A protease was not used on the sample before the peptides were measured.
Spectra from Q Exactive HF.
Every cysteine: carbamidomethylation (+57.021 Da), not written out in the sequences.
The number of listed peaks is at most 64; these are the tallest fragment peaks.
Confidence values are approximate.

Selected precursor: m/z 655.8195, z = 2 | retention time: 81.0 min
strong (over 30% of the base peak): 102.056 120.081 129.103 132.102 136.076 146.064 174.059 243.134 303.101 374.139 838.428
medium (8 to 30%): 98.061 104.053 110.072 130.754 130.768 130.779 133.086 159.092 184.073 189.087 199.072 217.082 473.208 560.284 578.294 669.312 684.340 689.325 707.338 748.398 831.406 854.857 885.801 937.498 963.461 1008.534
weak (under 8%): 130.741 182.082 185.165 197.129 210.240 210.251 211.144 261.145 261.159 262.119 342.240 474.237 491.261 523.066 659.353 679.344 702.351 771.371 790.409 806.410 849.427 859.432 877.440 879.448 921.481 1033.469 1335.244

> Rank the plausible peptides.
[Acetyl]-MEAVKTFNSEL (firm, 99%)

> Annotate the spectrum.
102.056 is imm. E | 104.053 is imm. M | 120.081 is imm. F | 132.102 is y1 | 146.064 is a1 | 174.059 is b1 | 189.087 is internal SE-CO | 199.072 is internal SE-H2O | 217.082 is internal SE | 243.134 is y2-H2O | 261.145 is y2 | 262.119 is internal FN | 303.101 is b2 | 374.139 is b3 | 473.208 is b4 | 491.261 is internal KTFN | 560.284 is y10-H2O++ | 684.340 is b6-H2O | 702.351 is b6 | 831.406 is b7-H2O | 838.428 is y7 | 849.427 is b7 | 937.498 is y8 | 963.461 is b8 | 1008.534 is y9 | 1033.469 is b9-NH3

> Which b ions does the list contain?
b1, b2, b3, b4, b6, b7 and b8.

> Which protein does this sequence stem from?
SR-related and CTD-associated factor 8 (SCAF8, Q9UPN6), residues 1 to 11.